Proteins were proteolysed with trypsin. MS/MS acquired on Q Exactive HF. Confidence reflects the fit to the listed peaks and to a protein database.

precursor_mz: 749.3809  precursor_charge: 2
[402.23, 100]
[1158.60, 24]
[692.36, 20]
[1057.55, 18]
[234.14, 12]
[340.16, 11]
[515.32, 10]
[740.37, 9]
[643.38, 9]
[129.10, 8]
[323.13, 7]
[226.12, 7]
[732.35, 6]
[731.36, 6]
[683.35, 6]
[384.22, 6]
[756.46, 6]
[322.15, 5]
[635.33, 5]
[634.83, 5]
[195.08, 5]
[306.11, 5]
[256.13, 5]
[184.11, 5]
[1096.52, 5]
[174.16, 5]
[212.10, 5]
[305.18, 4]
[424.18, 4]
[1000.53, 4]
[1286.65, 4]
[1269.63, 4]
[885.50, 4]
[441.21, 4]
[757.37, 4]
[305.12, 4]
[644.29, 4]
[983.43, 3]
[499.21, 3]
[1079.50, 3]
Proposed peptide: NPQTGDEIQIPASK
Confidence: 0.99
Modifications: none; Chemical formula: C63H104N18O24; Theoretical neutral mass: 1496.7471 Da; Matched intensity: 90%; Backbone bonds with an ion: 12 of 13; Order not shown by the fragments: S13-K14
Peak annotations: 129.10 y1-H2O | 184.11 a2 | 195.08 b2-NH3 | 212.10 b2 | 226.12 int(PQ) | 234.14 y2 | 256.13 int(PAS) | 305.18 y3 | 322.15 b3-H2O | 323.13 b3-NH3 | 340.16 b3 | 384.22 y4-H2O | 402.23 y4 | 424.18 b4-NH3 | 441.21 b4 | 499.21 int(PQTGD) | 515.32 y5 | 634.83 y12-H2O^2+ | 635.33 y12-H2O^2+ isotope | 643.38 y6 | 683.35 y13-H2O^2+ | 692.36 y13^2+ | 740.37 prec-H2O^2+ | 756.46 y7 | 885.50 y8 | 1000.53 y9 | 1057.55 y10 | 1079.50 b10-NH3 | 1096.52 b10 | 1158.60 y11 | 1269.63 y12-NH3 | 1286.65 y12